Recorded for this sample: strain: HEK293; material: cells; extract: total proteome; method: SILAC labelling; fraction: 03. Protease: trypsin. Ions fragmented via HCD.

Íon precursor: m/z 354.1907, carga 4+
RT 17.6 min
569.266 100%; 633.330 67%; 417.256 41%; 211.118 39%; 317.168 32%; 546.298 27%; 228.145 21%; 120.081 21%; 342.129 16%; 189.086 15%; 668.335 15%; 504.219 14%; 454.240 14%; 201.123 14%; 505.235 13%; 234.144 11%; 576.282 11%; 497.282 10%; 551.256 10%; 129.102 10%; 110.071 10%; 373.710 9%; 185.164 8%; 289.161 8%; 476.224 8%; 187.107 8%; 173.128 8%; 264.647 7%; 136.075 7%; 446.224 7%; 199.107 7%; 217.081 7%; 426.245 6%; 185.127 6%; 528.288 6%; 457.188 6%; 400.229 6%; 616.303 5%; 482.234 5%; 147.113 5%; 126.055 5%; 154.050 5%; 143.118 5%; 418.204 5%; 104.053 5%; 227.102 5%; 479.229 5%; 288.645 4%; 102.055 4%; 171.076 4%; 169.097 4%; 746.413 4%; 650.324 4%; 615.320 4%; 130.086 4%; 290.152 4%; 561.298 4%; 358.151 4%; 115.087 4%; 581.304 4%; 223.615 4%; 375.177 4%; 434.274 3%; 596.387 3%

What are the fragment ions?
569.266: b5+ | 633.330: y6+ | 417.256: y4+ | 211.118: b2-NH3+ | 317.168: y6++ | 546.298: y5+ | 228.145: b2+ | 342.129: internal-PED | 189.086: internal-SE-CO | 668.335: b6+ | 454.240: b4+ | 201.123: internal-IS | 551.256: b5-H2O+ | 129.102: y1-H2O+ | 373.710: y7++ | 187.107: y2-NH3+ | 173.128: internal-IS-CO | 264.647: y5-H2O++ | 199.107: internal-PE-CO | 217.081: internal-SE | 426.245: a4+ | 528.288: y5-H2O+ | 400.229: y4-NH3+ | 616.303: y6-NH3+ | 147.113: y1+ | 227.102: internal-PE | 102.055: imm E | 746.413: y7+ | 650.324: b6-H2O+ | 615.320: y6-H2O+ | 130.086: y1-NH3+

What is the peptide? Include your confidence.
ARPEDVISEGRGK (99%)

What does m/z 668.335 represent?
The ion b6+ gives the peak at m/z 668.335; it corresponds to the first 6 residues (ARPEDV), charge 1+.

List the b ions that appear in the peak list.
b2, b4, b5 and b6.